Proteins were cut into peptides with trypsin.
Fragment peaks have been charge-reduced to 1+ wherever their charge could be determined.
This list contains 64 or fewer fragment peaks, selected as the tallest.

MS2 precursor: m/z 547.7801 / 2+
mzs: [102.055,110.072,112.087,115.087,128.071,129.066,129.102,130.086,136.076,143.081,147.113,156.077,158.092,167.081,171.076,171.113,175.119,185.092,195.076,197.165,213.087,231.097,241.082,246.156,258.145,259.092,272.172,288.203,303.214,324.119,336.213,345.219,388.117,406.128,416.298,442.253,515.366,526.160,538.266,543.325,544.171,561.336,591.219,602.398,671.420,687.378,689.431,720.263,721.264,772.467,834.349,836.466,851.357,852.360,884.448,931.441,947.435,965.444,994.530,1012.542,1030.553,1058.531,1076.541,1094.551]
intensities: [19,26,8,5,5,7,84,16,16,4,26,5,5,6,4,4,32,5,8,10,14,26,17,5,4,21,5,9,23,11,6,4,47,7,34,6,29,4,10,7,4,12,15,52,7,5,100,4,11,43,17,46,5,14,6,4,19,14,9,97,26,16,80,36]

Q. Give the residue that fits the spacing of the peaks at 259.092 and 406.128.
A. The observed gap, 147.036, agrees with the residue mass of methionine (M) with oxidation, 147.035.

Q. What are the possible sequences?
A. EEM(ox)SSVLRK [99%]

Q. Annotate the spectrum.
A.
- a1, 102.055
- imm(R-NH3), 112.087
- y1-H2O, 129.102
- y1-NH3, 130.086
- y1, 147.113
- a2, 231.097
- b2-H2O, 241.082
- b2, 259.092
- y2, 303.214
- y6-H2O++, 336.213
- y6++, 345.219
- b3-H2O, 388.117
- b3, 406.128
- y3, 416.298
- y4, 515.366
- y5, 602.398
- y6-H2O, 671.420
- y6, 689.431
- y7-CH4SO, 772.467
- y7, 836.466
- b8-CH4SO, 884.448
- precursor, 1094.551

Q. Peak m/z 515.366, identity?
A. At m/z 515.366 the ion is y4, which denotes the last 4 residues (VLRK), charge 1+.

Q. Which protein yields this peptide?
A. 60S ribosomal protein L36 (LOC104218879, A0A1U7W0G4, Nicotiana sylvestris), residues 91 to 99; it is shared, with other genes numbering 2.

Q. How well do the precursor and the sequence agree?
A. Against the calculated m/z of 547.7792, the error is +1.7 ppm.